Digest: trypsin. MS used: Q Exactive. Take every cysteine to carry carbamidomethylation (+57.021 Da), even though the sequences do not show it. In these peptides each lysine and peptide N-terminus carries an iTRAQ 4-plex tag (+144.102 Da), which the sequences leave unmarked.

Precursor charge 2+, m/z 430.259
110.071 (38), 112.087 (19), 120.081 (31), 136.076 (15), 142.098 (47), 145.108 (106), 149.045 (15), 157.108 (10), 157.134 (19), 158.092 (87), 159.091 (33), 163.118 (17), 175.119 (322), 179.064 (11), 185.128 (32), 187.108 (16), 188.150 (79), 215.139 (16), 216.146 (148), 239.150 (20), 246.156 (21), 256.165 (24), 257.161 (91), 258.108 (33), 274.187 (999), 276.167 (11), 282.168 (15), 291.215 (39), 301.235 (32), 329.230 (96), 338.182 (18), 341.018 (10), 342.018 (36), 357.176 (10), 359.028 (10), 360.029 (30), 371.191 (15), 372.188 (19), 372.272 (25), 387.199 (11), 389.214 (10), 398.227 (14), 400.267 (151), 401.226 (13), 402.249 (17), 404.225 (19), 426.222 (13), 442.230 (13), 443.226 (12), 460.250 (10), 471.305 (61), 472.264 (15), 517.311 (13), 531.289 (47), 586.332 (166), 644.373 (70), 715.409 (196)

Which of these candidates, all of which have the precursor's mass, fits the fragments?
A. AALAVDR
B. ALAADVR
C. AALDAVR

Choice B (ALAADVR). b and y ions matched in the spectrum: 7 for A, 11 for B and 7 for C.

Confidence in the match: 0.99
Assignments: immonium R-NH3 = 112.087, whole tag = 145.108, y(1)-H2O = 157.108, LA-CO internal = 157.134, y(1)-NH3 = 158.092, y(1) = 175.119, LA internal = 185.128, a(1) = 188.150, b(1) = 216.146, LAA internal = 256.165, y(2)-NH3 = 257.161, AAD internal = 258.108, y(2) = 274.187, a(2) = 301.235, b(2) = 329.230, AADV internal = 357.176, LAAD internal = 371.191, y(3)-NH3 = 372.188, a(3) = 372.272, y(3) = 389.214, b(3) = 400.267, y(4)-NH3 = 443.226, y(4) = 460.250, b(4) = 471.305, y(5) = 531.289, b(5) = 586.332, y(6) = 644.373